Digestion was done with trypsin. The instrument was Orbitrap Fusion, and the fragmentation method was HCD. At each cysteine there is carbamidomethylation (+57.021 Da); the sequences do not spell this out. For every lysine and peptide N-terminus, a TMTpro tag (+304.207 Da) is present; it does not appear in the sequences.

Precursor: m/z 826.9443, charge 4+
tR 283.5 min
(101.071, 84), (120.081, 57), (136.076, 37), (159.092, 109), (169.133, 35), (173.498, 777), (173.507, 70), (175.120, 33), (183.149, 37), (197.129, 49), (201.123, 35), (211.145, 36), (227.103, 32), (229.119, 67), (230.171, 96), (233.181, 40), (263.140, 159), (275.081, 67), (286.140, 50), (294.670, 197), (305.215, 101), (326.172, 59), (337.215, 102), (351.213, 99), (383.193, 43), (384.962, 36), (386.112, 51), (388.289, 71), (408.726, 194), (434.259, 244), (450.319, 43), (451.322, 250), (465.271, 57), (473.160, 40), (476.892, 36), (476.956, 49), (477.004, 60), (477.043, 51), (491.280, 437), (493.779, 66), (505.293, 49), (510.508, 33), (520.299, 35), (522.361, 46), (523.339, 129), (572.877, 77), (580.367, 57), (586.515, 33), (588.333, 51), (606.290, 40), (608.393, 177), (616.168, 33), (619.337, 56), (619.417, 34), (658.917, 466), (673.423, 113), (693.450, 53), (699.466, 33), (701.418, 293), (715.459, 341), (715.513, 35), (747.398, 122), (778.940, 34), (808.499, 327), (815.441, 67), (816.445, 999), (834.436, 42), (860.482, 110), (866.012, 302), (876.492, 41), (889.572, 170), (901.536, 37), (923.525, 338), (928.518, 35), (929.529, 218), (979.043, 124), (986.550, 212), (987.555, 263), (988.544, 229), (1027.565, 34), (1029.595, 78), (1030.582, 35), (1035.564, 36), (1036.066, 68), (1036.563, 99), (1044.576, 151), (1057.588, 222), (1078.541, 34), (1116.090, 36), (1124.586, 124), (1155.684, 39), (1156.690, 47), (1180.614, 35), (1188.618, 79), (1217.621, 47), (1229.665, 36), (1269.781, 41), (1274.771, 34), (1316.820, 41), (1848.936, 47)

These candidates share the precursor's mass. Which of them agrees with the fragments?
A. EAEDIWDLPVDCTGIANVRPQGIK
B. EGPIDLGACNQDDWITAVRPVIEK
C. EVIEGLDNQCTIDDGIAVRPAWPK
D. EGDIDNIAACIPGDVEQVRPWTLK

B - EGPIDLGACNQDDWITAVRPVIEK. The number of matched b and y ions is 3 for A, 26 for B, 4 for C and 3 for D.

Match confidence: secure, 99%
Matched peaks:
Imm-Q: 101.071
Imm-W: 159.092
internal PV-CO: 169.133
internal PI-CO: 183.149
internal PV: 197.129
internal ID-CO: 201.123
internal PI: 211.145
internal ID: 229.119
internal CN: 275.081
internal DLG: 286.140
whole tag: 305.215
internal PID: 326.172
internal GPID: 383.193
b1: 434.259
y1: 451.322
b2: 491.280
y6++: 523.339
y7++: 572.877
y2: 580.367
b3: 588.333
y8++: 608.393
y9++: 658.917
a4: 673.423
y3: 693.450
b4: 701.418
y10++: 715.459
y11++: 808.499
b5: 816.445
y12++: 866.012
y5: 889.572
a6: 901.536
y13++: 923.525
b6: 929.529
y14-NH3++: 979.043
b7: 986.550
y14++: 987.555
a8: 1029.595
y15-H2O++: 1035.564
y15-NH3++: 1036.066
y15-NH3++ isotope: 1036.563
y15++: 1044.576
b8: 1057.588
y16++: 1124.586
y18++: 1188.618
b9: 1217.621
y9: 1316.820